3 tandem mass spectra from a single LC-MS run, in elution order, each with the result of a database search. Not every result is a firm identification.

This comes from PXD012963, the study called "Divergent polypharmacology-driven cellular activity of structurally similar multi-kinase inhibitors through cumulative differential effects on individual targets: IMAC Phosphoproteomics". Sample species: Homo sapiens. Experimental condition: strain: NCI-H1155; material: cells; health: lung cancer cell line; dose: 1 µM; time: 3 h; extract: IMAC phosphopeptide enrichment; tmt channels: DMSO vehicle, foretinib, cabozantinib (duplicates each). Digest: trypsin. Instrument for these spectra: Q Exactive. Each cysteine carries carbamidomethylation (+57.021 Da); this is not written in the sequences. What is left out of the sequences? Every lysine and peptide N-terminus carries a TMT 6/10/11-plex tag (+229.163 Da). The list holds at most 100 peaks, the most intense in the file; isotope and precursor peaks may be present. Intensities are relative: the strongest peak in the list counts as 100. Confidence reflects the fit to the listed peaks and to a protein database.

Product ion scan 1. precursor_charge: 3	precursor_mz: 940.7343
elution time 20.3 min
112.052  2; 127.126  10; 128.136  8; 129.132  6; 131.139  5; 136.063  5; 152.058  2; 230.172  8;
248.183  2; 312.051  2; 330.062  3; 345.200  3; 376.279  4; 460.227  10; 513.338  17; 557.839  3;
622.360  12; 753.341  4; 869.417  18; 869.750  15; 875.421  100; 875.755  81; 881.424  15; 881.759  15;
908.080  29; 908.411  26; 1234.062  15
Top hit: DDSHS(+79.97)AEDS(+79.97)EDEKEDHK
Confidence: possible
Also possible: DDS(+79.97)HSAEDS(+79.97)EDEKEDHK [possible]
The peaks do not settle the modification site.
Protein: Nuclear ubiquitous casein and cyclin-dependent kinase substrate 1 (NUCKS1, Q9H1E3)
Assignments (first sequence): reporter ion 127.126 | reporter ion 128.136 | reporter ion 129.132 | reporter ion 131.139 | intact tag 230.172 | b1 345.200 | y1 376.279 | b2 460.227 | y2 513.338 | y5++ 557.839 | y6++ 622.360 | b5-H3PO4 753.341 | precursor-H3PO4+++ 908.080 | precursor-H3PO4+++ isotope 908.411

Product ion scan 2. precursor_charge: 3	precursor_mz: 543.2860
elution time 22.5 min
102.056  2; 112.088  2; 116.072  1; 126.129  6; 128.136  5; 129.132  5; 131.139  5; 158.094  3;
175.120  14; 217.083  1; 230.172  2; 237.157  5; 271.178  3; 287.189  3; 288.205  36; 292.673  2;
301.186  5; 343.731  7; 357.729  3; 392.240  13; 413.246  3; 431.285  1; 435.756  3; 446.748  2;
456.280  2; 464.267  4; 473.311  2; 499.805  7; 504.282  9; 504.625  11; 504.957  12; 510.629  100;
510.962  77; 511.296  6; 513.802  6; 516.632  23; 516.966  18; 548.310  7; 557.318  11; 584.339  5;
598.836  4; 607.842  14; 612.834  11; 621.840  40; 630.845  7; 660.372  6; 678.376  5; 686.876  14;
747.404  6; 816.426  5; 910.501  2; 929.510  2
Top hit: GRSALS(+79.97)RSSLER
Confidence: possible
Also possible: GRSALSRS(+79.97)SLER [unlikely]
The peaks do not settle the modification site.
Protein: Isoform 2 of Immunoglobulin superfamily DCC subclass member 4 (IGDCC4, Q8TDY8-2)
Assignments (first sequence): imm(E) 102.056 | imm(R-NH3) 112.088 | reporter ion 126.129 | reporter ion 128.136 | reporter ion 129.132 | reporter ion 131.139 | y1-NH3 158.094 | y1 175.120 | intact tag 230.172 | b1 287.189 | b4-NH3++ 292.673 | b4++ 301.186 | b5++ 357.729 | b6-H3PO4++ 392.240 | y4 504.282 | precursor-H3PO4+++ 510.629 | precursor-H3PO4+++ isotope 510.962 | precursor-H3PO4+++ 2nd isotope 511.296 | b8-H3PO4++ 513.802 | b9-H3PO4++ 557.318 | b4-NH3 584.339 | y6 747.404 | y7-H3PO4 816.426 | y8-H3PO4 929.510

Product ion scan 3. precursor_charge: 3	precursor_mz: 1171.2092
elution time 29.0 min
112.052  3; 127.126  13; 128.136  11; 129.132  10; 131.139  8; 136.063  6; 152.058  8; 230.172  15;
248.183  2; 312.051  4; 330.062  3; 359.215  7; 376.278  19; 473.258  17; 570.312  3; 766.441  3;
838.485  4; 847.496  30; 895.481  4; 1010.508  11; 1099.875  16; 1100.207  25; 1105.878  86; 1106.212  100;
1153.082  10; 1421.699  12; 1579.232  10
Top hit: ENPPVEDS(+79.97)S(+79.97)DEDDKRNQGNLYDK
Confidence: likely
Also possible: ENPPVEDSS(+79.97)DEDDKRNQGNLY(+79.97)DK [unlikely]; ENPPVEDS(+79.97)SDEDDKRNQGNLY(+79.97)DK [unlikely]
The peaks do not settle the modification site.
Protein: Dolichyl-diphosphooligosaccharide--protein glycosyltransferase subunit STT3B (STT3B, Q8TCJ2)
Assignments (first sequence): reporter ion 127.126 | reporter ion 128.136 | reporter ion 129.132 | reporter ion 131.139 | intact tag 230.172 | b1 359.215 | y1 376.278 | b2 473.258 | b3 570.312 | b5 766.441 | y10-H2O++ 838.485 | y10++ 847.496 | b6 895.481 | b7 1010.508